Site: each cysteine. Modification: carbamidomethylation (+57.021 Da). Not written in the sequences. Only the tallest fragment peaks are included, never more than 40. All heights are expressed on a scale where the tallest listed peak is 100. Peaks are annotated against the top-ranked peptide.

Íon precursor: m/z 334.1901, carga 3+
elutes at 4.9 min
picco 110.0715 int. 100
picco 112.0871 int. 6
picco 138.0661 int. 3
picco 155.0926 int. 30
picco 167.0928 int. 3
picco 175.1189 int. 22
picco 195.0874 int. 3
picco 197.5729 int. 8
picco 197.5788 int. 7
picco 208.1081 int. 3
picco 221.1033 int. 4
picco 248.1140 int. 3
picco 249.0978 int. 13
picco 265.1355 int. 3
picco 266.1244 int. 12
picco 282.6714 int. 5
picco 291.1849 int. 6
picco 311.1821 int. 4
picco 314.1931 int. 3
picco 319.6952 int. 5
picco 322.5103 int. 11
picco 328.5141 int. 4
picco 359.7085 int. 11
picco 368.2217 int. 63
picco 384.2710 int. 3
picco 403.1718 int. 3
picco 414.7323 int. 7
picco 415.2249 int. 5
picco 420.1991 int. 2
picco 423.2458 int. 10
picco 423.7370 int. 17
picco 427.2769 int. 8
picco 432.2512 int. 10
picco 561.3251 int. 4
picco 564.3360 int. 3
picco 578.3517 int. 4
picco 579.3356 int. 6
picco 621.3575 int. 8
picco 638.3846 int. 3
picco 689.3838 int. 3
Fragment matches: 110.0715 imm. H, 112.0871 imm. R-NH3, 167.0928 int GH-CO, 175.1189 y1, 195.0874 int GH, 248.1140 b2-H2O, 249.0978 b2-NH3, 266.1244 b2, 282.6714 y4-NH3++, 291.1849 y4++, 311.1821 y5-NH3++, 314.1931 y2-NH3, 319.6952 y5++, 328.5141 parent-NH3+++, 359.7085 y6-NH3++, 368.2217 y6++, 403.1718 b4-NH3, 420.1991 b4, 423.7370 y7-NH3++, 427.2769 y3-NH3, 432.2512 y7++, 561.3251 int PGHLR, 564.3360 y4-NH3, 621.3575 y5-NH3, 638.3846 y5
Matches:
1. HQPGHLRR: 99%
Mods: none
Elemental formula: C42H69N19O10
Theoretical neutral mass: 999.5475 Da
Error: +1.0 ppm
Intensity explained: 75%
Source protein: Roundabout homolog 1 (ROBO1, Q9Y6N7)
Protein positions: 1466-1473
Precursor neutral mass: 999.548 Da
Residues the ladder does not order: H5-R7

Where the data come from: The analysed material came from Homo sapiens. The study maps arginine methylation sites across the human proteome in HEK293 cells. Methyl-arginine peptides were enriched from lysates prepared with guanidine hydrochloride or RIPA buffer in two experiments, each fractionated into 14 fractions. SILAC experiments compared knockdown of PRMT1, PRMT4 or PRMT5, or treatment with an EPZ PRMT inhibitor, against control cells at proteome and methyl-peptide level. Sample details: strain: HEK293; material: cells; method: SILAC labelling; fraction: 03. Protease used: trypsin. Precursors were fragmented using HCD.